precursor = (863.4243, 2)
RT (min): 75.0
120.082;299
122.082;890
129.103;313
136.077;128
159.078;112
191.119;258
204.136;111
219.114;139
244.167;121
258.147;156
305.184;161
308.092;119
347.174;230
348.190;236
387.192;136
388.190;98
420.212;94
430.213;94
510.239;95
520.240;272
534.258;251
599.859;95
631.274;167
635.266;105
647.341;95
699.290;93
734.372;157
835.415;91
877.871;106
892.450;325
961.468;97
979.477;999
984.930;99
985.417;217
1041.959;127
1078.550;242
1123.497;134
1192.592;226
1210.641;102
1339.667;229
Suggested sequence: TGVEFNVSGTSLNDTGK (prob. 99%)
Modified residues: none
Error: +7.1 ppm
Share of listed intensity explained: 53%
Bond coverage: 14 of 16
Taxon: Ixodes scapularis
Precursor neutral mass: 1724.834 Da
Order not fixed by the main ion series: T1-G2, G16-K17
Annotated peaks: 204.136 is y(2); 305.184 is y(3); 420.212 is y(4); 647.341 is y(6); 734.372 is y(7); 835.415 is y(8); 892.450 is y(9); 979.477 is y(10); 1078.550 is y(11); 1339.667 is y(13); 159.078 is b(2); 258.147 is b(3); 387.192 is b(4); 534.258 is b(5); 1192.592 is b(12); 129.103 is y(1)-H2O; 961.468 is y(10)-H2O; 631.274 is b(6)-NH3; 120.082 is imm. F

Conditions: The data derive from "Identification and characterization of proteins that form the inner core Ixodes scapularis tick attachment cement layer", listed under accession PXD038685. The study covers Ixodes scapularis and Oryctolagus cuniculus. Conditions of this sample: extract: urea protein extract, trypsin digest. The digesting enzyme was trypsin. Spectra from Q Exactive HF.